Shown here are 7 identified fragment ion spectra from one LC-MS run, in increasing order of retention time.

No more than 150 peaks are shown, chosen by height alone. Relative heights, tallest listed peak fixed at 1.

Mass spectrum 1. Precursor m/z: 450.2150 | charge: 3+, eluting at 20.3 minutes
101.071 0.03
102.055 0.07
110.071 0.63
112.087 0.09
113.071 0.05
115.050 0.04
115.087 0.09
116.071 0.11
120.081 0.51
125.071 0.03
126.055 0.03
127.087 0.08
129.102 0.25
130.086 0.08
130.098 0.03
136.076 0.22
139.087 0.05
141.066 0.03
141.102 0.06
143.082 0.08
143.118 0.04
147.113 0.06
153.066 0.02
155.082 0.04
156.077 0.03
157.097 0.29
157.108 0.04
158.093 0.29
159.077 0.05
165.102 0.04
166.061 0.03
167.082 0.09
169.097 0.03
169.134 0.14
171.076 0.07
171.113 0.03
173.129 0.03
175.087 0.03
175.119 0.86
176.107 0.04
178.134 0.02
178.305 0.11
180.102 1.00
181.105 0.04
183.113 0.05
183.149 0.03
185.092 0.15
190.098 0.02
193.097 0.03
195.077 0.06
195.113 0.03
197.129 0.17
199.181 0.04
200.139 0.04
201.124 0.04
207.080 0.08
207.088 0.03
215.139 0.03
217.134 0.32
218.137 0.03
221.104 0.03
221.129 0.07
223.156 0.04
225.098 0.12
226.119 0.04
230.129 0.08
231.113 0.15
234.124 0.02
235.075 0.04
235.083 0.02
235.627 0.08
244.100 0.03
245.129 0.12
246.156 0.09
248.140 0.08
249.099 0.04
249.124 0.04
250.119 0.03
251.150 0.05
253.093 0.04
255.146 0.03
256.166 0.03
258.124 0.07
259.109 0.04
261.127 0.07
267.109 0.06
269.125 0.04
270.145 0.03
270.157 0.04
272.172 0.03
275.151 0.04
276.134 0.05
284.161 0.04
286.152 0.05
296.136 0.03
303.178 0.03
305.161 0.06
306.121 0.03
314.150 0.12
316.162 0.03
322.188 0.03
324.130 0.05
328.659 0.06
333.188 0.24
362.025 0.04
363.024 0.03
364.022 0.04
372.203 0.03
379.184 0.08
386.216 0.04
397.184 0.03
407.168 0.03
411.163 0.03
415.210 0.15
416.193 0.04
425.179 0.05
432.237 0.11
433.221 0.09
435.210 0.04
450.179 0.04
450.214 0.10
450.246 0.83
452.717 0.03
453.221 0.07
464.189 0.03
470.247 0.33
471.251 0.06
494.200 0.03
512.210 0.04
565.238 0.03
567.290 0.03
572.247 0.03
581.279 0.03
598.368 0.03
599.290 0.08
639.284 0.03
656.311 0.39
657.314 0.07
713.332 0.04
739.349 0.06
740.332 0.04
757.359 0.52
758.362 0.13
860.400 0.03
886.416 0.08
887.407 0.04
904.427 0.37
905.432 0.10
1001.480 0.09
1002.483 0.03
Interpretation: LM(+15.99)SPFTGEHSAR (0.99)
Mods: oxidation on M2
Cleavages seen: 10 of 11
Annotated peaks: 102.055 Imm-E, 110.071 Imm-H, 112.087 Imm-R-NH3, 120.081 Imm-F, 141.066 internal-TG-H2O, 157.097 internal-SP-CO, 157.108 y1-H2O+, 158.093 y1-NH3+, 159.077 internal-TG, 167.082 internal-SP-H2O, 175.119 y1+, 185.092 internal-SP, 197.129 b2-CH4SO+, 207.080 internal-M(+15.99)S-CO, 207.088 internal-HS-H2O, 217.134 internal-PF-CO, 218.137 internal-PF-CO isotope, 221.129 internal-FT-CO, 225.098 internal-HS, 231.113 internal-FT-H2O, 235.075 internal-M(+15.99)S, 235.627 y4++, 245.129 internal-PF, 246.156 y2+, 249.099 internal-EH-H2O, 249.124 internal-FT, 261.127 b2+, 267.109 internal-EH, 284.161 b3-CH4SO+, 296.136 internal-HSA, 306.121 internal-GEH-H2O, 316.162 y3-NH3+, 324.130 internal-GEH, 328.659 y6++, 333.188 y3+, 379.184 y7++, 411.163 internal-GEHS, 425.179 internal-TGEH, 450.214 p+++, 452.717 y8++, 453.221 y4-NH3+, 470.247 y4+, 471.251 y4+ isotope, 581.279 y5-H2O+, 599.290 y5+, 639.284 y6-NH3+, 656.311 y6+, 657.314 y6+ isotope, 739.349 y7-H2O+, 740.332 y7-NH3+, 757.359 y7+, 758.362 y7+ isotope, 886.416 y8-H2O+, 887.407 y8-NH3+, 904.427 y8+, 905.432 y8+ isotope, 1001.480 y9+, 1002.483 y9+ isotope

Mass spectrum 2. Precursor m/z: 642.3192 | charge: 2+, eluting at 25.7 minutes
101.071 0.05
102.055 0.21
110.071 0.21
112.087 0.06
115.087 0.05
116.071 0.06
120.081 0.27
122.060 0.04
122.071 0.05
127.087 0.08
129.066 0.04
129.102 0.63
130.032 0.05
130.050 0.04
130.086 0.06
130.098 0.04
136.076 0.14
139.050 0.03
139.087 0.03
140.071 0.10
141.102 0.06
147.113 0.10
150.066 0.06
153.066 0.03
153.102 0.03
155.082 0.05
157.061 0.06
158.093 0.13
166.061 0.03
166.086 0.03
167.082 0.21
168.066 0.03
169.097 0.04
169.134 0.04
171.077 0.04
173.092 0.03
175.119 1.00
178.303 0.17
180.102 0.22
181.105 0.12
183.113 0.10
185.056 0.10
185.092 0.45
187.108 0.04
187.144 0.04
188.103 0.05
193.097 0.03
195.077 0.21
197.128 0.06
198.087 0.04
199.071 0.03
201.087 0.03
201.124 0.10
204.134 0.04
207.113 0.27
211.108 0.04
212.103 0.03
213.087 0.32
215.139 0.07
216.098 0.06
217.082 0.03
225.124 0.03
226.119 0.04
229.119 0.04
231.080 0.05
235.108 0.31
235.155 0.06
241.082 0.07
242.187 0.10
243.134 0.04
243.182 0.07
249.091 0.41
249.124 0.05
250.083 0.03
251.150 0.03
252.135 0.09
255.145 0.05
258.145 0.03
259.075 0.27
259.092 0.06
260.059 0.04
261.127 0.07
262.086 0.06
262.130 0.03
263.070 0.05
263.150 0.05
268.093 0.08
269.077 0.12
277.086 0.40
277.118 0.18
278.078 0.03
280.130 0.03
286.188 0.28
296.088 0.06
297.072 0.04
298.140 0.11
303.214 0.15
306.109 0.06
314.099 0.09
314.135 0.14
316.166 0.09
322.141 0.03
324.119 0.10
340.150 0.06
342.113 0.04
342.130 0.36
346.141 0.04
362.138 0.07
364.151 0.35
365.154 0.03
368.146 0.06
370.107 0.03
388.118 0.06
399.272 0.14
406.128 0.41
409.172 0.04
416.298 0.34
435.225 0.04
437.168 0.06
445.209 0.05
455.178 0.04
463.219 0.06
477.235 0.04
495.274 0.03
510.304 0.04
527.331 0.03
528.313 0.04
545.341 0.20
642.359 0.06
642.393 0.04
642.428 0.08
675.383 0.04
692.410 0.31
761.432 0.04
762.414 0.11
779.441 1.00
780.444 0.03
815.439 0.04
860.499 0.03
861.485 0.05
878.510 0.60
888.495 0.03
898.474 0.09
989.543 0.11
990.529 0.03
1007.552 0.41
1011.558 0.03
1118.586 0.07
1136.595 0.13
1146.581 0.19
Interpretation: M(+15.99)EEVSFEIKR (0.99)
Mods: oxidation on M1
Cleavages seen: 9 of 9
Annotated peaks: 102.055 Imm-E, 112.087 Imm-R-NH3, 120.081 Imm-F, 158.093 y1-NH3+, 169.097 internal-VS-H2O, 175.119 y1+, 187.108 internal-VS, 201.124 internal-EV-CO, 207.113 internal-SF-CO, 211.108 internal-EV-H2O, 213.087 b2-CH4SO+, 215.139 internal-EI-CO, 225.124 internal-EI-H2O, 229.119 internal-EV, 235.108 internal-SF, 241.082 internal-EE-H2O, 242.187 internal-IK, 243.134 internal-EI, 249.091 a2+, 249.124 internal-FE-CO, 259.075 b2-H2O+, 259.092 internal-EE, 277.086 b2+, 277.118 internal-FE, 286.188 y2-NH3+, 303.214 y2+, 342.130 b3-CH4SO+, 346.141 internal-SFE-H2O, 364.151 internal-SFE, 365.154 internal-SFE isotope, 388.118 b3-H2O+, 399.272 y3-NH3+, 406.128 b3+, 416.298 y3+, 463.219 internal-EVSF, 477.235 internal-SFEI, 495.274 y8-H2O++, 527.331 y4-H2O+, 528.313 y4-NH3+, 545.341 y4+, 675.383 y5-NH3+, 692.410 y5+, 761.432 y6-H2O+, 762.414 y6-NH3+, 779.441 y6+, 780.444 y6+ isotope, 860.499 y7-H2O+, 861.485 y7-NH3+, 878.510 y7+, 989.543 y8-H2O+, 990.529 y8-NH3+, 1007.552 y8+, 1118.586 y9-H2O+, 1136.595 y9+

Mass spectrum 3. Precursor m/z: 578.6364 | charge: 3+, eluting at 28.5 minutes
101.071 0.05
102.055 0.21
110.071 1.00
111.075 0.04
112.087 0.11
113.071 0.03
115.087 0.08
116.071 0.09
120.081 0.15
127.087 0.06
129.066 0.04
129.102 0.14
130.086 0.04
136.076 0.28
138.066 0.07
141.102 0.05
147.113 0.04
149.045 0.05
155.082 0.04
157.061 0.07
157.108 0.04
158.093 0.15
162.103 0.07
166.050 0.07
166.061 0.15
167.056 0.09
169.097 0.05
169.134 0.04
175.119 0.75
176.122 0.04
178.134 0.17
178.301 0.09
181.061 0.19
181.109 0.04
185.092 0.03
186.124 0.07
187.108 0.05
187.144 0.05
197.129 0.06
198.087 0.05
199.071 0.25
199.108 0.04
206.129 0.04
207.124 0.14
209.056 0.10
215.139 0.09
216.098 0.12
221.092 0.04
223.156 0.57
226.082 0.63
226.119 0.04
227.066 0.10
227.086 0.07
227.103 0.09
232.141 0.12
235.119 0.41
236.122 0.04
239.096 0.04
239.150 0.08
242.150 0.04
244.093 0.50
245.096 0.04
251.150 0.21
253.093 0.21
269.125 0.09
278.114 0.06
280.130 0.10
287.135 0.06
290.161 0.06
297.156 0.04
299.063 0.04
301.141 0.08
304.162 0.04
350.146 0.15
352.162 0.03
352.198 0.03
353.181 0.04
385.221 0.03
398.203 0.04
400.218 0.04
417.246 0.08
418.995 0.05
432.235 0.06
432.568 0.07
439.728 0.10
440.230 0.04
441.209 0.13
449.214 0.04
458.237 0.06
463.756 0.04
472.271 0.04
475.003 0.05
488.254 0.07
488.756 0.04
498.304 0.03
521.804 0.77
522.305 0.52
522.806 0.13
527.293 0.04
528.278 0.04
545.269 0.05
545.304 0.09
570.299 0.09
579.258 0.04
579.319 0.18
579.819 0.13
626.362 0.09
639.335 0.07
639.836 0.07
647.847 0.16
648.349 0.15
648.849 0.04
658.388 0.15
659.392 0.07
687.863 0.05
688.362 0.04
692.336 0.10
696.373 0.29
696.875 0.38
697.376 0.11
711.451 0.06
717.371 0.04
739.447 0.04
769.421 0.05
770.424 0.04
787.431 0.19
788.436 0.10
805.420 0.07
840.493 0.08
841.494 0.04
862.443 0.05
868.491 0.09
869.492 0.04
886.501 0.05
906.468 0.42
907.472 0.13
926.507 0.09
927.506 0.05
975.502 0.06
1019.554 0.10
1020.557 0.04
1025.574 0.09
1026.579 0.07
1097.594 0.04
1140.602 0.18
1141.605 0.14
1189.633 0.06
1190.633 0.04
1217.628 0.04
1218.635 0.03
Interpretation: ENVPHDVRELQLER (0.99)
Mods: none
Cleavages seen: 11 of 13
Source protein: Tubulin beta chain (O3P69_020278, A0AAW0TKQ6)
Annotated peaks: 101.071 Imm-Q, 102.055 a1+, 110.071 Imm-H, 111.075 Imm-H isotope, 112.087 Imm-R-NH3, 157.108 y1-H2O+, 158.093 y1-NH3+, 169.134 internal-VP-CO, 175.119 y1+, 176.122 y1+ isotope, 197.129 internal-VP, 207.124 internal-PH-CO, 216.098 a2+, 226.082 b2-H2O+, 227.066 b2-NH3+, 227.086 b2-H2O+ isotope, 235.119 internal-PH, 236.122 internal-PH isotope, 242.150 internal-LQ, 244.093 b2+, 245.096 b2+ isotope, 253.093 internal-HD, 287.135 y2-NH3+, 304.162 y2+, 350.146 internal-PHD, 352.162 internal-HDV, 385.221 internal-VRE, 400.218 y3-NH3+, 417.246 y3+, 449.214 internal-VPHD, 463.756 y7-NH3++, 472.271 y7++, 498.304 internal-VREL, 521.804 y8++, 522.305 y8++ isotope, 522.806 y8++ 2nd isotope, 527.293 y4-H2O+, 528.278 y4-NH3+, 545.304 y4+, 639.335 y10-NH3++, 639.836 y10-NH3++ isotope, 647.847 y10++, 648.349 y10++ isotope, 648.849 y10++ 2nd isotope, 658.388 y5+, 659.392 y5+ isotope, 687.863 y11-NH3++, 688.362 y11-NH3++ isotope, 696.373 y11++, 696.875 y11++ isotope, 697.376 y11++ 2nd isotope, 769.421 y6-H2O+, 770.424 y6-H2O+ isotope, 787.431 y6+, 788.436 y6+ isotope, 926.507 y7-NH3+, 927.506 y7-NH3+ isotope, 1025.574 y8-NH3+, 1026.579 y8-NH3+ isotope, 1140.602 y9-NH3+, 1141.605 y9-NH3+ isotope

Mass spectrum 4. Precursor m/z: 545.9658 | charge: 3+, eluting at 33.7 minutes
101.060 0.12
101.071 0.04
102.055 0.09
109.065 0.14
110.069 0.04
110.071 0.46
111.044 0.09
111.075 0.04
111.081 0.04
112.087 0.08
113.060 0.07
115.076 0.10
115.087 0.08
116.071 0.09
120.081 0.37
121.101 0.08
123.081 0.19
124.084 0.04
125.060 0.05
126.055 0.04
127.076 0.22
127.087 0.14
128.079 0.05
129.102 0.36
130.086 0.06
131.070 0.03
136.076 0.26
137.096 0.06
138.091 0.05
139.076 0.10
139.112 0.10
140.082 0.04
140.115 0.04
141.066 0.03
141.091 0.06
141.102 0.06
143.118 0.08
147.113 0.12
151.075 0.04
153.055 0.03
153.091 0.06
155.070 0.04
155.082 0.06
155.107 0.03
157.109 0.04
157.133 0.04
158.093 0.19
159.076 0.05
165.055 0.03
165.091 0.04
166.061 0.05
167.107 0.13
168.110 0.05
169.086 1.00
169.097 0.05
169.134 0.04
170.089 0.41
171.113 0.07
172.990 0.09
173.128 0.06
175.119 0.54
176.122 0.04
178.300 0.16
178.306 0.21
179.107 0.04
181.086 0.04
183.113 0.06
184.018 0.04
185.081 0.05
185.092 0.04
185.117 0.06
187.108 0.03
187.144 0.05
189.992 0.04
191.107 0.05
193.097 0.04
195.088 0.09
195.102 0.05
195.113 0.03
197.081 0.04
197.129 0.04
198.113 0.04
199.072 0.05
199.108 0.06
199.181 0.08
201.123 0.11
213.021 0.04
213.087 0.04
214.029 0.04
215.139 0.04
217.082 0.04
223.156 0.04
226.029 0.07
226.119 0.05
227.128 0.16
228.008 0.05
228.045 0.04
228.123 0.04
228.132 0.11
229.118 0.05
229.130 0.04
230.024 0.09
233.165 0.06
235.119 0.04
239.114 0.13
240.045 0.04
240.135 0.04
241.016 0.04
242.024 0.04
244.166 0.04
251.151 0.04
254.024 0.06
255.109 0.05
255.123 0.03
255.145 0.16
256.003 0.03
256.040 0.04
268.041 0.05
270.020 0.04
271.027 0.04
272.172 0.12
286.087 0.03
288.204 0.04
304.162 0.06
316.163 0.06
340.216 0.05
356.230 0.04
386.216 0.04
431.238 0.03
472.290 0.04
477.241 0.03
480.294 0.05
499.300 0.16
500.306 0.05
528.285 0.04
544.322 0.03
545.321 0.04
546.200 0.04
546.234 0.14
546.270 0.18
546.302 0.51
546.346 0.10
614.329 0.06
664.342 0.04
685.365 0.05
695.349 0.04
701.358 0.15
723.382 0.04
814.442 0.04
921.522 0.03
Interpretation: THKINIDISDLNPR (0.99)
Mods: none
Cleavages seen: 9 of 13
Annotated peaks: 110.071 Imm-H, 111.075 Imm-H isotope, 112.087 Imm-R-NH3, 157.109 y1-H2O+, 158.093 y1-NH3+, 175.119 y1+, 176.122 y1+ isotope, 239.114 b2+, 255.145 y2-NH3+, 272.172 y2+, 356.230 internal-KIN, 386.216 y3+, 480.294 b4+, 499.300 y4+, 500.306 y4+ isotope, 614.329 y5+, 701.358 y6+, 814.442 y7+

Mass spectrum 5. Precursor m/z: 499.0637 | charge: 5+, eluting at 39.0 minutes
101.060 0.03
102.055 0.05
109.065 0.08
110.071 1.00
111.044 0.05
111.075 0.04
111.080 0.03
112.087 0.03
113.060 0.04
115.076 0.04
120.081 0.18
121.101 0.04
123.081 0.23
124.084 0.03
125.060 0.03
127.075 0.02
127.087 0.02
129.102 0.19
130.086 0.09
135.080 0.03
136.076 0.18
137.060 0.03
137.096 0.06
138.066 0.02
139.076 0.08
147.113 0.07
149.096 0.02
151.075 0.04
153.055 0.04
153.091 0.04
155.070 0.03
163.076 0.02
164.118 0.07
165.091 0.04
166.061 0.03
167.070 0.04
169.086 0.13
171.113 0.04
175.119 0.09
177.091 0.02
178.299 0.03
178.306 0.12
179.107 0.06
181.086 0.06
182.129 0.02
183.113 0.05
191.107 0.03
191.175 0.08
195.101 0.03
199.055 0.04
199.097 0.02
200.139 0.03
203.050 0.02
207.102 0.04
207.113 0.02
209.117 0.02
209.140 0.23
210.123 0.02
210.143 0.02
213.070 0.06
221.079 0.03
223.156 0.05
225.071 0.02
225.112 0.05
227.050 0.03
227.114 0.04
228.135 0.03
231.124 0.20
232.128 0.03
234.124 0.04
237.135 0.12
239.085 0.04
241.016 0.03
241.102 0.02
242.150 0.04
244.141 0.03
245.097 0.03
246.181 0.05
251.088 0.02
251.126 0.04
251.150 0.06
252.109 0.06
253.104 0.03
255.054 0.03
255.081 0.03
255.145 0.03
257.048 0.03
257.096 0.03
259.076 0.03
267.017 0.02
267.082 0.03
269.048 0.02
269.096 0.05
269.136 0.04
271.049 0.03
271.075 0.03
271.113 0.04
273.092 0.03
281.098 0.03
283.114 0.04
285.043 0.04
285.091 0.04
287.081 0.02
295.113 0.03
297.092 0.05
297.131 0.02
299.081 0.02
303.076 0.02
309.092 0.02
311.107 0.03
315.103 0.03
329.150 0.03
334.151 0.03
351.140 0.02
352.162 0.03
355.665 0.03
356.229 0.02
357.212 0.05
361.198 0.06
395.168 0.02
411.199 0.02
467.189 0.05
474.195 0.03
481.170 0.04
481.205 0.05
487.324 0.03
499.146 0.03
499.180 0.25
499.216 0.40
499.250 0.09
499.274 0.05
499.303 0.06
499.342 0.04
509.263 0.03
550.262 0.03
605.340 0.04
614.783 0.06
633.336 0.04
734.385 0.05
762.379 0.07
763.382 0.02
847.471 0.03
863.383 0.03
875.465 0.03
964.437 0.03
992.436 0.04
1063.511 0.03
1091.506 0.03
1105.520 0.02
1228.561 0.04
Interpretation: HVDDSRIFEELHNFKHIQVK (0.90)
Mods: none
Cleavages seen: 9 of 19
Source protein: Tyrosinase copper-binding domain-containing protein (O3P69_015327, A0AAW0T6A2)
Annotated peaks: 102.055 Imm-E, 110.071 Imm-H, 111.075 Imm-H isotope, 112.087 Imm-R-NH3, 120.081 Imm-F, 129.102 y1-H2O+, 130.086 y1-NH3+, 147.113 y1+, 209.140 a2+, 210.143 a2+ isotope, 237.135 b2+, 246.181 y2+, 334.151 b3-H2O+, 352.162 b3+, 355.665 b6++, 356.229 y3-H2O+, 357.212 y3-NH3+, 467.189 b4+, 474.195 internal-DDSR, 487.324 y4+, 550.262 b9++, 614.783 b10++, 1228.561 b10+

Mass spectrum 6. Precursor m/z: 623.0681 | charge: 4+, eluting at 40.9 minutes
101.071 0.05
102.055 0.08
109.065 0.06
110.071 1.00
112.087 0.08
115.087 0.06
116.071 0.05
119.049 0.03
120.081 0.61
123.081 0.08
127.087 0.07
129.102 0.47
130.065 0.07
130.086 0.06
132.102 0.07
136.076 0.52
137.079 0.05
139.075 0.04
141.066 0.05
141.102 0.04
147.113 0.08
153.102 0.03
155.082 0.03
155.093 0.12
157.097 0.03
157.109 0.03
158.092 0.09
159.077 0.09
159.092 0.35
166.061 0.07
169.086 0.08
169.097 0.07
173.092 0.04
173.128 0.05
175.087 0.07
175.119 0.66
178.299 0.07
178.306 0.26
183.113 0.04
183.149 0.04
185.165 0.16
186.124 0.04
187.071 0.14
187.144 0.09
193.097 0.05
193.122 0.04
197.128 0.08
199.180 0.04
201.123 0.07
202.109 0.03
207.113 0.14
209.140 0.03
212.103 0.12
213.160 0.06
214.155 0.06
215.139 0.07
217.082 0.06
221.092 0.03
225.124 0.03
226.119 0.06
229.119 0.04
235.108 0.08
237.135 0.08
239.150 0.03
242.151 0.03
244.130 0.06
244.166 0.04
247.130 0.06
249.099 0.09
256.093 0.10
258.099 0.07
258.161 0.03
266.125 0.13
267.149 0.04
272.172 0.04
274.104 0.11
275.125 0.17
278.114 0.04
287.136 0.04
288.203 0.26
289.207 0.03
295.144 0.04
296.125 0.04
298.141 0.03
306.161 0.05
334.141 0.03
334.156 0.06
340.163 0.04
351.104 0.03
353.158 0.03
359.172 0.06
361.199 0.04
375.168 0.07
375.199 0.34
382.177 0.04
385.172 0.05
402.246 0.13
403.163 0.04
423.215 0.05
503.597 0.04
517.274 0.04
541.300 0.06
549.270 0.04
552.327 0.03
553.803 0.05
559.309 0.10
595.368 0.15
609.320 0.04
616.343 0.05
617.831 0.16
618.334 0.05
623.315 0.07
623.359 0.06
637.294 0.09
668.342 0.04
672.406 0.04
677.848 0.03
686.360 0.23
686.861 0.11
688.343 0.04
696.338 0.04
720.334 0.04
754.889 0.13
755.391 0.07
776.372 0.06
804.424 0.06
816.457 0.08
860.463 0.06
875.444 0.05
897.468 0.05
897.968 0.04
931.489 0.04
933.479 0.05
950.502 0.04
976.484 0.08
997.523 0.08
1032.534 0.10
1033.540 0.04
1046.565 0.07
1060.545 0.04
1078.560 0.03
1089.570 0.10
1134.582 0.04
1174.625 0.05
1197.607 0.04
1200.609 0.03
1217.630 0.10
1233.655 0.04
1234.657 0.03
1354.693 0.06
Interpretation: KGESFFWVHHQLTVRFDAER (0.99)
Mods: none
Cleavages seen: 11 of 19
Annotated peaks: 101.071 Imm-Q, 102.055 Imm-E, 110.071 Imm-H, 112.087 Imm-R-NH3, 120.081 Imm-F, 157.109 y1-H2O+, 158.092 y1-NH3+, 159.077 internal-GE-CO, 159.092 Imm-W, 169.097 b2-NH3+, 173.128 internal-TV-CO, 175.119 y1+, 183.113 internal-TV-H2O, 186.124 b2+, 187.071 internal-GE, 187.144 internal-LT-CO, 197.128 internal-LT-H2O, 201.123 internal-TV, 207.113 internal-SF-CO, 209.140 internal-VH-CO, 214.155 internal-QL-CO, 215.139 internal-LT, 217.082 internal-ES, 235.108 internal-SF, 237.135 internal-VH, 242.151 internal-QL, 247.130 internal-HH-CO, 256.093 internal-GES-H2O, 266.125 internal-HQ, 267.149 internal-FF-CO, 274.104 internal-GES, 275.125 internal-HH, 287.136 y2-NH3+, 295.144 internal-FF, 298.141 b3-NH3+, 306.161 internal-FW-CO, 334.141 internal-FDA, 334.156 internal-FW, 375.199 y3+, 382.177 internal-SFF, 385.172 b4-NH3+, 423.215 internal-WVH, 503.597 y12+++, 549.270 b5+, 553.803 y9++, 609.320 y10-NH3++, 617.831 y10++, 618.334 y10++ isotope, 637.294 y5+, 668.342 a6+, 677.848 y11-NH3++, 686.360 y11++, 686.861 y11++ isotope, 696.338 b6+, 754.889 y12++, 755.391 y12++ isotope, 776.372 y6-NH3+, 804.424 y13++, 875.444 y7-NH3+, 897.468 y14++, 897.968 y14++ isotope, 976.484 y8-NH3+, 1089.570 y9-NH3+, 1217.630 y10-NH3+, 1354.693 y11-NH3+
Apparently also in the isolation window: YGGYFPSRPDNVKFEDVDGVAR (4+), giving 221.092 b2+, 278.114 b3+, 402.246 y4+, 517.274 y5+, 616.343 y6+

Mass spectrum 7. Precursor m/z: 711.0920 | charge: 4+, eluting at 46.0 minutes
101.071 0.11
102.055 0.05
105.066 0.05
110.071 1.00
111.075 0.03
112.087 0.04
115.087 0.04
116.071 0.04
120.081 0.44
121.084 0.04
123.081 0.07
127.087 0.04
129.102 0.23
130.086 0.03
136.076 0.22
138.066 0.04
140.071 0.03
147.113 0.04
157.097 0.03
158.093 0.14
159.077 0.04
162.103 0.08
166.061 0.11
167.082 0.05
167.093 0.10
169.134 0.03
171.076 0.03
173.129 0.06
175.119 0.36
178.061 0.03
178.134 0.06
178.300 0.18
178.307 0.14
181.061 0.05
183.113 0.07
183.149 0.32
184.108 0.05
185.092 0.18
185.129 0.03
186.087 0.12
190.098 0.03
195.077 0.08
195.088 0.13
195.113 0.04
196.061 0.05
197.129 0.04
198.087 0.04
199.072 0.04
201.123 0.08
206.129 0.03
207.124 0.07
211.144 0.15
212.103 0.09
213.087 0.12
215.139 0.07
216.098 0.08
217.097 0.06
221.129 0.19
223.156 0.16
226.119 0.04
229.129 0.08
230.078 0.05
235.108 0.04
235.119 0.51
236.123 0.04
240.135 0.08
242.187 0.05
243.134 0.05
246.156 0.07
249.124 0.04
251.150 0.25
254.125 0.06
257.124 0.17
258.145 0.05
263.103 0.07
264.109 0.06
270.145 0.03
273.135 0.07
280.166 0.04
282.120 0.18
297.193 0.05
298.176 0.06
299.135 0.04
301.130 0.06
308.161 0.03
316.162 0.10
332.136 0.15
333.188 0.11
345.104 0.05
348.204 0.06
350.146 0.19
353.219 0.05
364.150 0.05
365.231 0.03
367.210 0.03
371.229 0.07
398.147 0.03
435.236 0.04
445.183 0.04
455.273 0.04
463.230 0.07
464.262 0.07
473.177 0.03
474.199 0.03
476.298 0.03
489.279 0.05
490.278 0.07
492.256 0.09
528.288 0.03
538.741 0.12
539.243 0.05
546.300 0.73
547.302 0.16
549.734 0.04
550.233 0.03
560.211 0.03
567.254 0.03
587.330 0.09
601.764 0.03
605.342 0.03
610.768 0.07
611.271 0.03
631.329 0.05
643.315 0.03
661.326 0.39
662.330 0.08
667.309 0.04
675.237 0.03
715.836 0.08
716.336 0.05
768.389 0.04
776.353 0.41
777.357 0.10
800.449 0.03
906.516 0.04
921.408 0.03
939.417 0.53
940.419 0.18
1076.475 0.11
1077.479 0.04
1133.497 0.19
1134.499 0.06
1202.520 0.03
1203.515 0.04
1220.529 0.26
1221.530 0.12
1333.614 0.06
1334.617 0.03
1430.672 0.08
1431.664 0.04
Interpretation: DPHLKELSQTFDPLSGHYDDGGVSAR (0.99)
Mods: none
Cleavages seen: 16 of 25
Annotated peaks: 101.071 Imm-Q, 102.055 Imm-E, 110.071 Imm-H, 111.075 Imm-H isotope, 112.087 Imm-R-NH3, 120.081 Imm-F, 121.084 Imm-F isotope, 129.102 internal-GV-CO, 136.076 Imm-Y, 157.097 internal-GV, 158.093 y1-NH3+, 159.077 internal-SA, 167.093 internal-GH-CO, 173.129 internal-LS-CO, 175.119 y1+, 183.113 internal-LS-H2O, 183.149 internal-PL-CO, 185.092 a2+, 195.077 b2-H2O+, 195.088 internal-GH, 198.087 internal-SQ-H2O, 201.123 internal-LS, 207.124 internal-PH-CO, 211.144 internal-PL, 213.087 b2+, 215.139 internal-EL-CO, 216.098 internal-SQ, 221.129 internal-TF-CO, 223.156 internal-HL-CO, 229.129 y2-NH3+, 230.078 internal-DGG, 235.108 internal-FD-CO, 235.119 internal-PH, 236.123 internal-PH isotope, 240.135 internal-KE-H2O, 242.187 internal-LK, 243.134 internal-EL, 246.156 y2+, 249.124 internal-TF, 251.150 internal-HL, 258.145 internal-KE, 263.103 internal-FD, 264.109 internal-SGH-H2O, 273.135 internal-HY-CO, 280.166 internal-PLS-H2O, 282.120 internal-SGH, 298.176 internal-PLS, 301.130 internal-HY, 316.162 y3-NH3+, 332.136 b3-H2O+, 333.188 y3+, 345.104 internal-DDGG, 348.204 internal-PHL, 350.146 b3+, 353.219 internal-LKE-H2O, 364.150 internal-TFD, 371.229 internal-LKE, 435.236 a4+, 445.183 internal-SGHY, 463.230 b4+, 473.177 internal-GHYD, 476.298 internal-PHLK, 489.279 y5+, 492.256 internal-PLSGH, 528.288 y6-H2O+, 538.741 y10++, 539.243 y10++ isotope, 546.300 y6+, 547.302 y6+ isotope, 567.254 y11++, 601.764 y12-H2O++, 605.342 internal-PHLKE, 610.768 y12++, 611.271 y12++ isotope, 643.315 y7-H2O+, 661.326 y7+, 662.330 y7+ isotope, 667.309 y13++, 715.836 y14++, 716.336 y14++ isotope, 776.353 y8+, 777.357 y8+ isotope, 921.408 y9-H2O+, 939.417 y9+, 940.419 y9+ isotope, 1076.475 y10+, 1077.479 y10+ isotope, 1133.497 y11+, 1134.499 y11+ isotope, 1202.520 y12-H2O+, 1203.515 y12-H2O+ isotope, 1220.529 y12+, 1221.530 y12+ isotope, 1333.614 y13+, 1334.617 y13+ isotope, 1430.672 y14+, 1431.664 y14+ isotope

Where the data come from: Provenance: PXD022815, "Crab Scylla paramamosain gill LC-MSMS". This one is from Scylla paramamosain. Protein cleavage by trypsin. The fragmentation method was HCD, and the measurements were made on Orbitrap Fusion Lumos.